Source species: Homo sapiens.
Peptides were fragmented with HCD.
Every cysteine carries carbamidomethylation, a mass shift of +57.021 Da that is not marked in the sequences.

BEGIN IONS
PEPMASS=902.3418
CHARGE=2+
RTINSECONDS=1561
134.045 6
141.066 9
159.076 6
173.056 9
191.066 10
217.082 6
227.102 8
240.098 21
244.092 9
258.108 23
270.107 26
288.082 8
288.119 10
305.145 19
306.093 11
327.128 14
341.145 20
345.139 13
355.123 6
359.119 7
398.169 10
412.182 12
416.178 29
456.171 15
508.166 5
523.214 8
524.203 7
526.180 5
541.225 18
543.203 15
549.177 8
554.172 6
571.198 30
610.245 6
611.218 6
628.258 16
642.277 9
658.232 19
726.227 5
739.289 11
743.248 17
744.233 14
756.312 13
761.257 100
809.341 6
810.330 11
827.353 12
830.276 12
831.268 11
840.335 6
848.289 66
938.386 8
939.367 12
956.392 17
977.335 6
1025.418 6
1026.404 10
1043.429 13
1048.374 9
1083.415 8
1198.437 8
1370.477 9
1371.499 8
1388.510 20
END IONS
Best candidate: ASEQPENAESPDNEDGD (confident)
Mods: none | Calculated mass: 1802.6715 Da | Explained intensity: 84% | Cleavages seen: 12 of 16 | Taxon: Homo sapiens | Neutral mass: 1802.669 Da | Residues the ladder does not order: A1-S2, P5-E6, P11-D12, N13-E14
Peak identities: 134.045 is y1; 141.066 is b2-H2O; 159.076 is b2; 173.056 is y2-H2O; 191.066 is y2; 217.082 is int. SE; 227.102 is int. PE; 240.098 is int. EQ-H2O; 244.092 is int. EN; 258.108 is int. EQ; 270.107 is b3-H2O; 288.082 is y3-H2O; 288.119 is b3; 306.093 is y3; 327.128 is int. PDN; 341.145 is int. PEN; 345.139 is int. SEQ; 359.119 is int. DNE; 398.169 is b4-H2O; 412.182 is int. PENA; 416.178 is b4; 456.171 is int. PDNE; 541.225 is int. PENAE; 549.177 is y5; 571.198 is int. PDNED; 628.258 is int. PENAES; 642.277 is b6; 739.289 is b7-NH3; 743.248 is y7-H2O; 744.233 is y7-NH3; 756.312 is b7; 761.257 is y7; 809.341 is b8-H2O; 810.330 is b8-NH3; 827.353 is b8; 830.276 is y8-H2O; 831.268 is y8-NH3; 848.289 is y8; 938.386 is b9-H2O; 939.367 is b9-NH3; 956.392 is b9; 977.335 is y9; 1025.418 is b10-H2O; 1026.404 is b10-NH3; 1043.429 is b10; 1048.374 is y10; 1388.510 is y13